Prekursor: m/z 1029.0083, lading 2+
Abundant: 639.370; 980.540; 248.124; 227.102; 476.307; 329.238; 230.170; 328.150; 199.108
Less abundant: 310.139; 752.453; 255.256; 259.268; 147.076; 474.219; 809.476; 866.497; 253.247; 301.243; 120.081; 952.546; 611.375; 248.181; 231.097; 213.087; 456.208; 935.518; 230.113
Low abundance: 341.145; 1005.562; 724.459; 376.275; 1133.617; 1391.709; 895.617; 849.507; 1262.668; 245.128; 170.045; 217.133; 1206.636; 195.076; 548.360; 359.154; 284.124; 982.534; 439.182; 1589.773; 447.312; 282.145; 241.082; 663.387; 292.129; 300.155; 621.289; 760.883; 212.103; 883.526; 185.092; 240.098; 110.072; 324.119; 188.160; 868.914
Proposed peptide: [TMT6plex]-VFYLGGNPETEFPETQ 0.99
Chemical formula: C92[13C]4H138N19[15N]O30
Calculated mass: 2055.9992 Da
Precursor mass error: +1.4 ppm
Precursor neutral mass: 2056.002 Da
Residues the ladder does not order: P8-E9, T10-E11, P13-E14
Annotation:
y1	147.076
y2	248.124
y4	474.219
y5	621.289
b1	329.238
b2	476.307
b3	639.370
b4	752.453
b5	809.476
b6	866.497
b7	980.540
b9	1206.636
y2-H2O	230.113
y2-NH3	231.097
y3-H2O	359.154
y4-H2O	456.208
a1	301.243
a3	611.375
a4	724.459
a7	952.546
int PE-CO	199.108
int NP	212.103
int FP-CO	217.133
int PE	227.102
int FP	245.128
int PET-H2O	310.139
int PET	328.150
int NPE	341.145
imm. F	120.081
intact tag	230.170

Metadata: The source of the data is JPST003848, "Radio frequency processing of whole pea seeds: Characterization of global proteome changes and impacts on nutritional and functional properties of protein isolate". The analysed material came from Lathyrus oleraceus subsp. oleraceus. Conditions of this sample: material: seed protein isolate. Protease: trypsin. Recorded on Q Exactive.